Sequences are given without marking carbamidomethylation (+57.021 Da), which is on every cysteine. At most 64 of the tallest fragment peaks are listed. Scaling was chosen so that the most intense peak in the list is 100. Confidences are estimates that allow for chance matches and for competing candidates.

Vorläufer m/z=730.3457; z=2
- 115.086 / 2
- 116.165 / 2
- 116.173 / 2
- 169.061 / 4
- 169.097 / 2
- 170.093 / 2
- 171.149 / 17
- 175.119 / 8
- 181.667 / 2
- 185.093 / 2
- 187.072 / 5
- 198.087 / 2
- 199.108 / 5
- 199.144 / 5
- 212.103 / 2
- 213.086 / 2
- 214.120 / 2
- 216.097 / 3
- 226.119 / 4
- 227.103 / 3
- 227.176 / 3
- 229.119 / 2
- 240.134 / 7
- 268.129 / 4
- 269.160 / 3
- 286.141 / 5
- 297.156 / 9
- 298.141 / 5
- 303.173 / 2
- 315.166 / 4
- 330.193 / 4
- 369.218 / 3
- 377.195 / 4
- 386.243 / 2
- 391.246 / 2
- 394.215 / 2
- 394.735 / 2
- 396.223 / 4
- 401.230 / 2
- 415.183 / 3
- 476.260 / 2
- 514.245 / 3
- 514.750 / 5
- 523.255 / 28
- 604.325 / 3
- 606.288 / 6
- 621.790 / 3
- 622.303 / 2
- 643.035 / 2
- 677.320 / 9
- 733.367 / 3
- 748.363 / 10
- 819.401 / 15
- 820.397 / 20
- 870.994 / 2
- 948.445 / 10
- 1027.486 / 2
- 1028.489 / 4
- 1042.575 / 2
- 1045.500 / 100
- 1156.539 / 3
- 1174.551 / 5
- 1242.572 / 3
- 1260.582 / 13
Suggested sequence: EGVEPQSEQVW[Oxidation]R, probability 90%
Modified residues: oxidation on W11
Chemical formula: C62H94N18O23
Monoisotopic mass: 1458.6739 Da
Precursor mass error: +2.0 ppm
Matched intensity: 59%
Backbone bonds with an ion: 10 of 11
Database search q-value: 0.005
Protein match: Elongation factor G (fusA, P9WNM7)
Location: 113-124
Protein's organism: Mycobacterium tuberculosis
Residues whose order the peaks leave open: E1-G2
Fragment ions: 169.061 -> b2-18 | 175.119 -> y1 | 187.072 -> b2 | 198.087 -> internal QS-18 | 199.108 -> internal EP-28 | 216.097 -> internal QS | 226.119 -> internal PQ | 227.103 -> internal EP | 229.119 -> internal VE | 268.129 -> b3-18 | 286.141 -> b3 | 377.195 -> y2 | 415.183 -> b4 | 476.260 -> y3 | 514.245 -> y8-18^2 | 514.750 -> y8-17^2 | 523.255 -> y8^2 | 604.325 -> y4 | 733.367 -> y5 | 820.397 -> y6 | 948.445 -> y7 | 1027.486 -> y8-18 | 1028.489 -> y8-17 | 1045.500 -> y8 | 1156.539 -> y9-18 | 1174.551 -> y9

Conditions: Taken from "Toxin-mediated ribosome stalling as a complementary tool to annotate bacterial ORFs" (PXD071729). organism=Mycobacterium tuberculosis H37Rv. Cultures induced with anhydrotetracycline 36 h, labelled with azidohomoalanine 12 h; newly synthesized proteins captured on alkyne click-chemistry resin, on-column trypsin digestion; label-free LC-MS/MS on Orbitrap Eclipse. The protease used was trypsin. Source instrument: Orbitrap Eclipse.